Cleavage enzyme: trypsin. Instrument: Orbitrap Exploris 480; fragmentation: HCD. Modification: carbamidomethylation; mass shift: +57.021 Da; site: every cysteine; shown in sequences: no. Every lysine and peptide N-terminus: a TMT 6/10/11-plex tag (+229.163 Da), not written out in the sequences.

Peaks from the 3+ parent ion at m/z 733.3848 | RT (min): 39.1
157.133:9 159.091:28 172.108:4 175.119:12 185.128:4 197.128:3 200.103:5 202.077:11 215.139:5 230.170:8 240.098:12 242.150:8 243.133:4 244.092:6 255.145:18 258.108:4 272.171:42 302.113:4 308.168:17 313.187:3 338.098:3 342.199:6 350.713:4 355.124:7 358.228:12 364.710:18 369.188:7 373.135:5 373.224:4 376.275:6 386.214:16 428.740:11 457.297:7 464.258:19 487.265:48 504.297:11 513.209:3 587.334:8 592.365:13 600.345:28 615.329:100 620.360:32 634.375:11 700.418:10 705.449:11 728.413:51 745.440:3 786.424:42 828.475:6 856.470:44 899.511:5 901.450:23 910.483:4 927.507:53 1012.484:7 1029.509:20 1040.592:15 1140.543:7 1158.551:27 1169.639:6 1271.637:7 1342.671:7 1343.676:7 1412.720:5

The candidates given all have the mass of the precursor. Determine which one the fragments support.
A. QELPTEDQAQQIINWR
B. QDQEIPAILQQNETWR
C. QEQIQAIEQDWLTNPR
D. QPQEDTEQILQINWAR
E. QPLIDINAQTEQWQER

C, that is, QEQIQAIEQDWLTNPR. Matching b and y ions: 6 for A, 2 for B, 18 for C, 2 for D and 2 for E.

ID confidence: 99%
Assignments:
* 157.13 = AI-CO internal
* 159.09 = imm(W)
* 172.11 = QA-CO internal
* 175.12 = y1
* 185.13 = AI internal
* 197.13 = LT-H2O internal
* 200.10 = QA internal
* 215.14 = LT internal
* 230.17 = intact tag
* 240.10 = EQ-H2O internal
* 242.15 = QI internal
* 243.13 = IE internal
* 244.09 = QD internal
* 255.15 = y2-NH3
* 258.11 = EQ internal
* 272.17 = y2
* 302.11 = DW internal
* 313.19 = IQA internal
* 355.12 = EQD-H2O internal
* 358.23 = b1
* 369.19 = y3-NH3
* 373.14 = EQD internal
* 386.21 = y3
* 587.33 = a3
* 600.35 = y5
* 615.33 = b3
* 700.42 = a4
* 728.41 = b4
* 786.42 = y6
* 828.48 = a5
* 856.47 = b5
* 899.51 = a6
* 901.45 = y7
* 910.48 = b6-NH3
* 927.51 = b6
* 1012.48 = y8-NH3
* 1029.51 = y8
* 1040.59 = b7
* 1140.54 = y9-H2O
* 1158.55 = y9
* 1169.64 = b8
* 1271.64 = y10
* 1342.67 = y11
* 1343.68 = y11 13C
* 1412.72 = b10